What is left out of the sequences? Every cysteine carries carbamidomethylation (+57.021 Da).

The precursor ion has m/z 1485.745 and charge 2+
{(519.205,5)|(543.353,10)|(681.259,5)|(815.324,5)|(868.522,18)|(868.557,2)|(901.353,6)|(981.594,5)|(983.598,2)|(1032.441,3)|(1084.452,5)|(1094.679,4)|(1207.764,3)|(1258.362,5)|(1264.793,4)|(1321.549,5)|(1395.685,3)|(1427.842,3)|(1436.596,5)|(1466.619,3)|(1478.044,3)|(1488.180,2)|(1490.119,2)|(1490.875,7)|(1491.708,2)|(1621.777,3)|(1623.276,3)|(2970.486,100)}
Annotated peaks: {"y5": 543.353, "y8 +PLD": 868.522, "y9 +L": 981.594, "y10 +I": 1094.679, "y11 +I": 1207.764, "y12 +G": 1264.793, "y14 +PE": 1490.875, "b10": 1032.441, "b9-H2O": 901.353, "precursor": 2970.486}
What it could be:
1. DAETQTDASISMETPEGIILPLDPVSLK, probability 90%
Formula: C128H212N30O48S
Intensity explained: 71%
Bonds covered: 8 of 27
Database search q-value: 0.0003
Source protein: Uncharacterized protein (A0A8C9XEC5)
Neutral mass: 2969.475 Da
Order taken from the database: D1-I10, S11-T14, P15-E16, P21-D23, P24-K28

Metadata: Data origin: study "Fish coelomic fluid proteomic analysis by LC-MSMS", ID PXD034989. The enzyme used for digestion was trypsin. Mass spectrometer: timsTOF Pro.